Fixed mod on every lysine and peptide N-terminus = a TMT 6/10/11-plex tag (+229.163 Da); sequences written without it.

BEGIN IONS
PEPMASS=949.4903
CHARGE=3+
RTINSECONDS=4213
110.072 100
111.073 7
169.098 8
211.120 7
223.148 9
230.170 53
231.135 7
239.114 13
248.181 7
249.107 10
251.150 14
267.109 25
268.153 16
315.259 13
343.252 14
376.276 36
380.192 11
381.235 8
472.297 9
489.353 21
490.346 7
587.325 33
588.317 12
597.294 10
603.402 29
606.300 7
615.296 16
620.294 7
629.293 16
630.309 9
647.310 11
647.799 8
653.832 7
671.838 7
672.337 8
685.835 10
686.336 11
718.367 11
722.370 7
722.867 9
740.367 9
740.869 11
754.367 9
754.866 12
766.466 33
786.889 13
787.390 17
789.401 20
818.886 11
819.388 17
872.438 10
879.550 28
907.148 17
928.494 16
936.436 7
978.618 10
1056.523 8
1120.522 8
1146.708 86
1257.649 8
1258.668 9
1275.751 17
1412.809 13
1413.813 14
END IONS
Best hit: IEDMAM[+15.9949]M[+15.9949]THLHEPAVLYNLK
Confidence: secure, 99%
Close rivals: none
Modified residues: oxidation on M6 and oxidation on M7; Formula: C120[13C]8H206N28[15N]2O36S3; Monoisotopic mass: 2845.4582 Da; Backbone bonds with an ion: 14 of 19; Stretches of unproven order: M7-L10, P13-A14, N18-L19
Fragment assignments: imm(H) at 110.07, y8 at 1146.71, whole tag at 230.17, y1 at 376.28, b3 at 587.33, y4 at 766.47, y3 at 603.40, y5 at 879.55, internal HE at 267.11, b5 at 789.40, y9 at 1275.75, b1 at 343.25, internal HL at 251.15, y10 iso1 at 1413.81, internal TH at 239.11, y10 at 1412.81, a1 at 315.26, internal LHE at 380.19, b4 at 718.37, y6 at 978.62, b6-CH4SO at 872.44, b2 at 472.30, internal PA at 169.10, b8-CH4SO at 1120.52, imm(H) iso1 at 111.07, b6 at 936.44, internal TH-CO at 211.12

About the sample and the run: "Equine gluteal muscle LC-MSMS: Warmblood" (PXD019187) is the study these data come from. This one is from Equus caballus. Sample details: strain: Warmblood; material: gluteus medius muscle; mixed groups: myofibrillar myopathy and control horses in one TMT10 set; extract: RIPA buffer protein extract, tryptic peptides. The digest was prepared with trypsin. Spectra were acquired on Q Exactive HF.